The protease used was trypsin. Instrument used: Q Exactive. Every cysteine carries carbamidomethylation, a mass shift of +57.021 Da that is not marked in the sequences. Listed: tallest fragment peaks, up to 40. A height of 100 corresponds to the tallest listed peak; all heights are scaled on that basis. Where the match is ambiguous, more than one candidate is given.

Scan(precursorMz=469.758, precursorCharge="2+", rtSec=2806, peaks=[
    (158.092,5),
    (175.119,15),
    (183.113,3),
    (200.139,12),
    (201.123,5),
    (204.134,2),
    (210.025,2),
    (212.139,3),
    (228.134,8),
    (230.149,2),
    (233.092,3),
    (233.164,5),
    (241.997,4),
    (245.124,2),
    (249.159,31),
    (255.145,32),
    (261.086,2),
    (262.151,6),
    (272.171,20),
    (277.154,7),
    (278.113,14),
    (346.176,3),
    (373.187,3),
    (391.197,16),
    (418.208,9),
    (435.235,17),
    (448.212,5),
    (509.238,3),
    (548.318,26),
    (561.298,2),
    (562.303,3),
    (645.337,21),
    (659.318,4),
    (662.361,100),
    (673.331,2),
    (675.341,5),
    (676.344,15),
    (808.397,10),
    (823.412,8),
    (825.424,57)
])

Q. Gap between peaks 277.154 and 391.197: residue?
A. A gap of 114.043 fits asparagine (N), residue mass 114.043.

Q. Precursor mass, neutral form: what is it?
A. 937.501 Da, obtained as 2 × (m/z − 1.00728).

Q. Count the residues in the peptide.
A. Its length is 7 residues.

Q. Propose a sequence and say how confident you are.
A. IYNLYPR [confident]

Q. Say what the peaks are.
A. y1-NH3+ 158.092; y1+ 175.119; internal NL-CO 200.139; internal NL 228.134; a2+ 249.159; y2-NH3+ 255.145; y2+ 272.171; b2+ 277.154; internal YN 278.113; b3-H2O+ 373.187; b3+ 391.197; y3-NH3+ 418.208; y3+ 435.235; y4+ 548.318; y5-NH3+ 645.337; y5+ 662.361; y6-NH3+ 808.397; y6+ 825.424

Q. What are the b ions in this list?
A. b2 and b3.

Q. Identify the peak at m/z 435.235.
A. m/z 435.235: y3+, the last 3 residues (YPR), charge 1+.

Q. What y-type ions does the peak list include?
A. y1, y2, y3, y4, y5 and y6.